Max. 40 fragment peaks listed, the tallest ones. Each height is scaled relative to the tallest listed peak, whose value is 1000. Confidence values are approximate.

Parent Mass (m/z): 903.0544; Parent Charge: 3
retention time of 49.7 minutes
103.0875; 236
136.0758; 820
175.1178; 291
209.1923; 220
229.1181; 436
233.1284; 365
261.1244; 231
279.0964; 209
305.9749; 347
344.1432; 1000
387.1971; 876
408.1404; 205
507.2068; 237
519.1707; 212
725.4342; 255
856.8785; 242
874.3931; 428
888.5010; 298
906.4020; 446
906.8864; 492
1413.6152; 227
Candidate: VEDYEPYPDDGM(+15.99)GYGDYPKLPDR (0.90)
PTMs: oxidation on M12; Error: -0.7 ppm; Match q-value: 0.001; Species: Homo sapiens; Order not fixed by the main ion series: V1-E2, E5-Y7, P8-D16, P18-L20, P21-D22
Matched peaks:
* 175.1178 = y1 +R
* 387.1971 = y3 +PD
* 725.4342 = y6 +PKL
* 888.5010 = y7 +Y
* 906.4020 = y16^2
* 229.1181 = b2 +VE
* 344.1432 = b3 +D
* 507.2068 = b4 +Y
* 874.3931 = y16-CH4SO^2
* 233.1284 = int(PY-CO)
* 261.1244 = int(PY)
* 279.0964 = int(DY)
* 408.1404 = int(EDY)
* 136.0758 = imm(Y)

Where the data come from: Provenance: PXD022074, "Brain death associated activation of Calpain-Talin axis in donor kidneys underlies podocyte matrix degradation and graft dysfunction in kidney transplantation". The biological source of the sample is Homo sapiens. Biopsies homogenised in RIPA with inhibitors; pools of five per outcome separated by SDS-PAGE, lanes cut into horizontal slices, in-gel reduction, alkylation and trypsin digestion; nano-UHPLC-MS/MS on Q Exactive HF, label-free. Experimental condition: run type: fraction series; material: kidney cortex biopsy, pooled; fraction: gel slice 21. Enzymatic digestion was performed using trypsin. The instrument used was Q Exactive HF.